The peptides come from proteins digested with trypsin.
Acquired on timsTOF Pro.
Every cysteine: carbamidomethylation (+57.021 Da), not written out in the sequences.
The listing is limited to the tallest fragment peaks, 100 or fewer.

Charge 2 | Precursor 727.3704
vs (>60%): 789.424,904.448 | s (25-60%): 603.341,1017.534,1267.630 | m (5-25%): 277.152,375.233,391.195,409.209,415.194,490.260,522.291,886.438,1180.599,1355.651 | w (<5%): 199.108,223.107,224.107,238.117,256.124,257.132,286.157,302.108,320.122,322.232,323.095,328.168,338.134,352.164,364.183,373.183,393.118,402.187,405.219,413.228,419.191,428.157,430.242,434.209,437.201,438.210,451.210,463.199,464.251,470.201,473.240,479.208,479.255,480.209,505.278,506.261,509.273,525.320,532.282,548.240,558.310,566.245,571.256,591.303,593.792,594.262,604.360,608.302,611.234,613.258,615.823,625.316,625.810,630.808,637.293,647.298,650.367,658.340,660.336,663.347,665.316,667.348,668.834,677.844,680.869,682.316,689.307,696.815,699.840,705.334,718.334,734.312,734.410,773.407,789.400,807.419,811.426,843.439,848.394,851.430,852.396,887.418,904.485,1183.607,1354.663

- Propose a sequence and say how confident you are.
  VSSYLDWIDTVR (prob. 99%)

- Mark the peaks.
  277.152 YL internal; 320.122 SSY-H2O internal; 338.134 SSY internal; 364.183 SYL internal; 375.233 y3; 409.209 a4; 415.194 LDW internal; 419.191 b4-H2O; 437.201 b4; 473.240 y4-NH3; 490.260 y4; 509.273 y8 2+; 532.282 b5-H2O; 603.341 y5; 625.316 y10-H2O 2+; 625.810 y10-NH3 2+; 647.298 b6-H2O; 665.316 b6; 668.834 y11-H2O 2+; 677.844 y11 2+; 789.424 y6; 886.438 y7-H2O; 887.418 y7-NH3; 904.448 y7; 1017.534 y8; 1180.599 y9; 1267.630 y10; 1354.663 y11

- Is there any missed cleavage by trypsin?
  None present.

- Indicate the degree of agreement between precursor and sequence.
  Theory gives m/z 727.3697; the error is then +0.9 ppm.